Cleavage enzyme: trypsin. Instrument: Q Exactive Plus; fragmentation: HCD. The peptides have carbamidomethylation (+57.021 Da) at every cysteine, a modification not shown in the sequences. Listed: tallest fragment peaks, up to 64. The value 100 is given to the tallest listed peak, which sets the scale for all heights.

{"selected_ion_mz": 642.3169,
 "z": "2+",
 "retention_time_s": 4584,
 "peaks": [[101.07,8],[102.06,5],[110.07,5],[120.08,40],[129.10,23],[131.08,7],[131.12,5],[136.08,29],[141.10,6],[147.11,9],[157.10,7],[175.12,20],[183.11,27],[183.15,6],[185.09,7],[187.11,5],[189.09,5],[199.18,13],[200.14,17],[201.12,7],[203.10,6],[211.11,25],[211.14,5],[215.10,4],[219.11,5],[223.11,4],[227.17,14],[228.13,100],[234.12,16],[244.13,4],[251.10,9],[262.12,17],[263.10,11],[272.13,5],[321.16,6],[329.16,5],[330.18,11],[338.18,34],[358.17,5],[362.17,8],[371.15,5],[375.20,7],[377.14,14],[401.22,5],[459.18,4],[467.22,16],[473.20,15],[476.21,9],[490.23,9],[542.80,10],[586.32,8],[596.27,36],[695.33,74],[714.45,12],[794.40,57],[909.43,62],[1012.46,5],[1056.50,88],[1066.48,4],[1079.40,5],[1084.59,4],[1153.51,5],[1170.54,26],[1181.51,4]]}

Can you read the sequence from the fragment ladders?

Precursor neutral mass is 1282.619 Da (m/z 642.3169, charge state 2+).

Reading from the C-terminal end, the y series starts at water plus a proton (19.018):
y1 175.12: +156.10 = R
y2 338.18: +163.06 = Y
y3 467.22: +129.04 = E
y4 596.27: +129.05 = E
y5 695.33: +99.06 = V
y6 794.40: +99.07 = V
y7 909.43: +115.03 = D
y8 1056.50: +147.07 = F
y9 1170.54: +114.04 = N
Spacing between the final y ion and MH+: 113.09 = L/I

Beginning at a proton (1.007), read the b ions from the N-terminus:
b2 228.13: +227.12 = a gap, perhaps A + R, or L/I + N, or Q + V
b3 375.20: +147.07 = F
b4 490.23: +115.03 = D

Record: peptide INFDVVEEYR, matched; mass 1282.619 Da, calculated. Telling L from I takes more than these masses.

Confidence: confident, 99%
Peak annotations: imm E = 102.06 | imm F = 120.08 | imm Y = 136.08 | y1 = 175.12 | internal DV-CO = 187.11 | a2 = 200.14 | b2-NH3 = 211.11 | internal DV = 215.10 | b2 = 228.13 | internal NF-CO = 234.12 | internal NF = 262.12 | internal FD = 263.10 | y2-NH3 = 321.16 | y2 = 338.18 | b3-NH3 = 358.17 | internal FDV = 362.17 | b3 = 375.20 | internal NFD = 377.14 | y3 = 467.22 | b4-NH3 = 473.20 | internal NFDV = 476.21 | b4 = 490.23 | y4 = 596.27 | y5 = 695.33 | y6 = 794.40 | y7 = 909.43 | y8 = 1056.50 | y9-NH3 = 1153.51 | y9 = 1170.54